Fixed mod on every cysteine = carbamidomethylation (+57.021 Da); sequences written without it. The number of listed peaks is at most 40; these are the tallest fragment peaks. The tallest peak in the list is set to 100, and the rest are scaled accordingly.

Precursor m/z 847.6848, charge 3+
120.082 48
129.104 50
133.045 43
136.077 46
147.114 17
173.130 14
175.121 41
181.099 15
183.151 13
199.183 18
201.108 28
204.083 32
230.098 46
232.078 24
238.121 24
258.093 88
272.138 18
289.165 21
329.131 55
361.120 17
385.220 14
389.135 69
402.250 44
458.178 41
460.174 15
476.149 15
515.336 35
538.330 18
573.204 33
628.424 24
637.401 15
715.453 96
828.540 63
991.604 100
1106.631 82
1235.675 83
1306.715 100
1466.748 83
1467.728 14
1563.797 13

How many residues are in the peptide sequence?
19 residues in total.

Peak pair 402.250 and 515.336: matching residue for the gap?
The observed gap, 113.086, agrees with the residue mass of leucine or isoleucine (L/I), 113.084.

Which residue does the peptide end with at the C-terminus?
Arginine (R)

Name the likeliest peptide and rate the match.
[Acetyl]-PES[Phospho]ERM[Oxidation]PCT[Phospho]EDYLSLILNR
Conf.: 0.99
Alternatives: none in contention

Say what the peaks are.
133.045 (Imm-C(cam)); 136.077 (Imm-Y); 175.121 (y(1)); 230.098 (PC-CO internal); 258.093 (PC internal); 272.138 (y(2)-NH3); 289.165 (y(2)); 385.220 (y(3)-NH3); 402.250 (y(3)); 515.336 (y(4)); 628.424 (y(5)); 715.453 (y(6)); 828.540 (y(7)); 991.604 (y(8)); 1106.631 (y(9)); 1235.675 (y(10))

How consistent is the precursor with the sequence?
Taking 847.6861 as the calculated m/z, the error equals -1.6 ppm.

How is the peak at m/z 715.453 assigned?
The identity of the m/z 715.453 peak is y(6): the last 6 residues (SLILNR), charge 1+.

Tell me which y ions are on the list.
y1, y2, y3, y4, y5, y6, y7, y8, y9 and y10.